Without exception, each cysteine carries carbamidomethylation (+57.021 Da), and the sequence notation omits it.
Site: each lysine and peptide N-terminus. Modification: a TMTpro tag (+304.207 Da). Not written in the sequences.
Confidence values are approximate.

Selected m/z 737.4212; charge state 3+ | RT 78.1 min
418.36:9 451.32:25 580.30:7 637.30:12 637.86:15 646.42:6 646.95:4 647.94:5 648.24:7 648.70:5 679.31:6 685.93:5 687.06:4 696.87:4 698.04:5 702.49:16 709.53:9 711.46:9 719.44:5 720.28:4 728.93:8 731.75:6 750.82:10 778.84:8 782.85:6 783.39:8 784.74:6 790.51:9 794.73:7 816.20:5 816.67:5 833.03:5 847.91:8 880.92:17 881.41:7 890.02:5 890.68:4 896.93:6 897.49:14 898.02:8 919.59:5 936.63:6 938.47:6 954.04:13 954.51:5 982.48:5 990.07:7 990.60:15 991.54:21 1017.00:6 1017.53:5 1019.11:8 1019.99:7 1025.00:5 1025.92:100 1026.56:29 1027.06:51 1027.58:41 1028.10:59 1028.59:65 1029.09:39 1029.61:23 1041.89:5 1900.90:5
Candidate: IVEYEKEMEK
Assignment confidence: 90%
PTMs: only the fixed ones | Chemical formula: C81[13C]21H167N15[15N]6O29S | Theoretical neutral mass: 2209.2486 Da | Explained intensity: 15% | Cleavages seen: 7 of 9 | Source protein: ATP synthase peripheral stalk subunit d, mitochondrial (ATP5PD, O75947) | Neutral mass: 2209.242 Da | Order taken from the database: V2-E3, Y4-E5
Identified fragments: y1 451.32 | b9²⁺ 880.92 | y5²⁺ 637.30 | b7²⁺ 750.82 | y3 711.46 | b1 418.36 | y7²⁺ 783.39 | y2 580.30 | b3 646.42 | y9²⁺ 896.93 | precursor-H2O³⁺ 731.75 | b5 938.47 | b6²⁺ 685.93 | b8²⁺ 816.20

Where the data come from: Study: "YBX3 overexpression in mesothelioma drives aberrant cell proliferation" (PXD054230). The sample was obtained from Homo sapiens. Conditions of this sample: material: cultured cells; mixed conditions: mesothelioma patient-derived cell lines 7T, 8T, 13T and healthy primary control cells. Protease: trypsin. Fragmentation: CID; instrument: Orbitrap Fusion Lumos. Fragment tolerance: 0.5 m/z.